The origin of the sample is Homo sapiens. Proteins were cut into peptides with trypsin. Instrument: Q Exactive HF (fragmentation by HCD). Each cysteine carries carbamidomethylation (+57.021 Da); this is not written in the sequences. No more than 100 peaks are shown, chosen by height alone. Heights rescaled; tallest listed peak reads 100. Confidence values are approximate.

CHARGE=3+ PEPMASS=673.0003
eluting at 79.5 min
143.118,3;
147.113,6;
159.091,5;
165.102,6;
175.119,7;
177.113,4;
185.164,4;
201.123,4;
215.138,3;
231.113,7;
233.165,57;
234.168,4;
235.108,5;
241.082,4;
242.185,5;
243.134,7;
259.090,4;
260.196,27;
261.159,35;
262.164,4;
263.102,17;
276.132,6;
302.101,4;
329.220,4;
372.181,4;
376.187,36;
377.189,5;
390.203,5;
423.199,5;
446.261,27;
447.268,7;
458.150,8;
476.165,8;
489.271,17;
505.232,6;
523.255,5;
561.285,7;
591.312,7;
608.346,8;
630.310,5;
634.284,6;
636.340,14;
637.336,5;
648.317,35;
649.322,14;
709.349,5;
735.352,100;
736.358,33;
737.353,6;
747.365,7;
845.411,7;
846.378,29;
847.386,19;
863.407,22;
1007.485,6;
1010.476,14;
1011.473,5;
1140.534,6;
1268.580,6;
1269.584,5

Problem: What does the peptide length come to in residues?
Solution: Peptide length = 17 residues.

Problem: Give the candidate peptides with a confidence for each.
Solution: {"LFLDFLEEFQSSDGEIK": "confident"}

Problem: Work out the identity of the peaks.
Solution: 147.113 is y1, 215.138 is int. LE-CO, 233.165 is a2, 234.168 is a2 M+1, 235.108 is int. DF-CO, 241.082 is int. EE-H2O, 242.185 is y2-H2O, 243.134 is int. LE, 259.090 is int. EE, 260.196 is y2, 261.159 is b2, 262.164 is b2 M+1, 263.102 is int. DF, 276.132 is int. FQ, 302.101 is int. DGE, 376.187 is int. FLD, 377.189 is int. FLD M+1, 390.203 is int. FLE, 423.199 is y8-H2O++, 446.261 is y4, 447.268 is y4 M+1, 489.271 is b4, 505.232 is int. DFLE, 523.255 is int. FLDF, 561.285 is y5, 608.346 is a5, 630.310 is y6-H2O, 636.340 is b5, 648.317 is y6, 649.322 is y6 M+1, 735.352 is y7, 736.358 is y7 M+1, 846.378 is y8-NH3, 847.386 is y8-NH3 M+1, 863.407 is y8, 1010.476 is y9, 1011.473 is y9 M+1

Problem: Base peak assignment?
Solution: That peak, m/z 735.352, is y7: the last 7 residues (SSDGEIK), charge 1+.

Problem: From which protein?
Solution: DNA replication licensing factor MCM6 (MCM6, Q14566), residues 29 to 45.